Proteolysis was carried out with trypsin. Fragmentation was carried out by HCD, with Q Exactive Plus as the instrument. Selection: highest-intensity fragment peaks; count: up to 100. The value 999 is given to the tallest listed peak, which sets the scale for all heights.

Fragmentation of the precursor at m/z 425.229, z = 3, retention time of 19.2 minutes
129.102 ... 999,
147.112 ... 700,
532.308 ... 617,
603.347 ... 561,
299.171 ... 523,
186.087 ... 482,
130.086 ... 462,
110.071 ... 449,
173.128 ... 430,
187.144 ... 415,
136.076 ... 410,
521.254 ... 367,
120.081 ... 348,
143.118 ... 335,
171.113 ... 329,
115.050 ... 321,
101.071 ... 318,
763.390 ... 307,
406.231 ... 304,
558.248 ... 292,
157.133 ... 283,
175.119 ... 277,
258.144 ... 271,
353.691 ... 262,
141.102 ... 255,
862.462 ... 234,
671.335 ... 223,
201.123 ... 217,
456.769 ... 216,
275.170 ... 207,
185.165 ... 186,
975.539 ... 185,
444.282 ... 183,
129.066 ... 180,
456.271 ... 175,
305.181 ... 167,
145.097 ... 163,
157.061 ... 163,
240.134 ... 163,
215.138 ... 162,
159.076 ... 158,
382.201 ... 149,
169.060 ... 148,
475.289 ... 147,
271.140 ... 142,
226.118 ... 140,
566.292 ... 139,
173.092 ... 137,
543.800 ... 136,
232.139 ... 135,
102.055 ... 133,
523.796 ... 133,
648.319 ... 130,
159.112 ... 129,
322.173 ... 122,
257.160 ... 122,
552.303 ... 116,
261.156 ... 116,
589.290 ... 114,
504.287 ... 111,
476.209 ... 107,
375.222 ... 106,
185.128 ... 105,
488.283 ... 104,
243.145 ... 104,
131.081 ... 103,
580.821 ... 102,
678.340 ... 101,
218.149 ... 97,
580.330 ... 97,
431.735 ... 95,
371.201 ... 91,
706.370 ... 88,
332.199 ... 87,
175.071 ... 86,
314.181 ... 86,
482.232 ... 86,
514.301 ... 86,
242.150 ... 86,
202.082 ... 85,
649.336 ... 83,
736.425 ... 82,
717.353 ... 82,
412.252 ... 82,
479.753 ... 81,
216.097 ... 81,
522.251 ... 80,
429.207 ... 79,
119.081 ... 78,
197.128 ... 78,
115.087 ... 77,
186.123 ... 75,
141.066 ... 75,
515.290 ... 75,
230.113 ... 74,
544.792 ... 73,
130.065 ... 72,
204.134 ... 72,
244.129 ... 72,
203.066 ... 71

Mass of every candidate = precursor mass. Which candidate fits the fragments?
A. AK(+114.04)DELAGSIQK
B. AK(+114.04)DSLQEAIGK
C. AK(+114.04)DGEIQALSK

A, i.e. AK(+114.04)DELAGSIQK. Per candidate, the matched b and y ions number 9 for A, 5 for B and 3 for C.

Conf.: 99%
What each peak is:
- y1, 147.112
- y2, 275.170
- y4, 475.289
- y5, 532.308
- y6, 603.347
- b2, 314.181
- b3, 429.207
- b4, 558.248
- b5, 671.335
- y1-H2O, 129.102
- y1-NH3, 130.086
- y2-H2O, 257.160
- y2-NH3, 258.144
- y5-H2O, 514.301
- y5-NH3, 515.290
- immonium Q, 101.071
- immonium E, 102.055